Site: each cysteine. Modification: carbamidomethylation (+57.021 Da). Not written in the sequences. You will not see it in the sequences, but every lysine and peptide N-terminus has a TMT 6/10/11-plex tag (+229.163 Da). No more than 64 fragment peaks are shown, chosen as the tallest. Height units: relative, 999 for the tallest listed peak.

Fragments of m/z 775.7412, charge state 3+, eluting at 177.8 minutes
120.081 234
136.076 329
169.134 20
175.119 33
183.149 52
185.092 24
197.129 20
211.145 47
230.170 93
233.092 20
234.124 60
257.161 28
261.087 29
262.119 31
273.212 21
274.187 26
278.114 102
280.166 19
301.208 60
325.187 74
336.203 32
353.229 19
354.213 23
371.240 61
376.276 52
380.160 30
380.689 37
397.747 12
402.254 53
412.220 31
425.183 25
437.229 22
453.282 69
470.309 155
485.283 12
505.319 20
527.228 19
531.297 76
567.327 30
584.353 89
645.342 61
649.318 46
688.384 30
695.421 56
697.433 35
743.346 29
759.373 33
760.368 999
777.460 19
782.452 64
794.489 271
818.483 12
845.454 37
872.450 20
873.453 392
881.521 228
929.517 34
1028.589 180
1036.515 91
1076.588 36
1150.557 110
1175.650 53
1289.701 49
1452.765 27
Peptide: ATENDIYNFFSPLNPVRV
Match probability: 95%
Theoretical neutral mass: 2324.2004 Da; Explained intensity: 85%; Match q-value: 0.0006; Observed mass: 2324.202 Da; Peptide ends: one end was not made by the enzyme; Order not fixed by the main ion series: P15-V16, R17-V18
Peaks accounted for:
274.187  y2
470.309  y4
584.353  y5
697.433  y6
794.489  y7
397.747  y7^2
881.521  y8
1028.589  y9
1175.650  y10
1289.701  y11
1452.765  y12
301.208  b1
402.254  b2
531.297  b3
645.342  b4
760.368  b5
873.453  b6
1036.515  b7
1150.557  b8
257.161  y2-17
453.282  y4-17
567.327  y5-17
777.460  y7-17
743.346  b5-17
273.212  a1
845.454  a6
169.134  internal PV-28
183.149  internal PL-28
185.092  internal SP
197.129  internal PV
211.145  internal PL
234.124  internal NF-28
262.119  internal NF
278.114  internal YN
325.187  internal PLN
353.229  internal PVR
412.220  internal SPLN
425.183  internal YNF
120.081  immonium F
136.076  immonium Y
230.170  intact tag

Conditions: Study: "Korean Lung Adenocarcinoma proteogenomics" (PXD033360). Sample from Homo sapiens. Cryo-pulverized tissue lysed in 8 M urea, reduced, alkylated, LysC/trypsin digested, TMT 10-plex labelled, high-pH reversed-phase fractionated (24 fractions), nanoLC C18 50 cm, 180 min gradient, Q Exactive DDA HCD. Protein digestion was performed with trypsin. Spectra were recorded on Q Exactive using HCD fragmentation.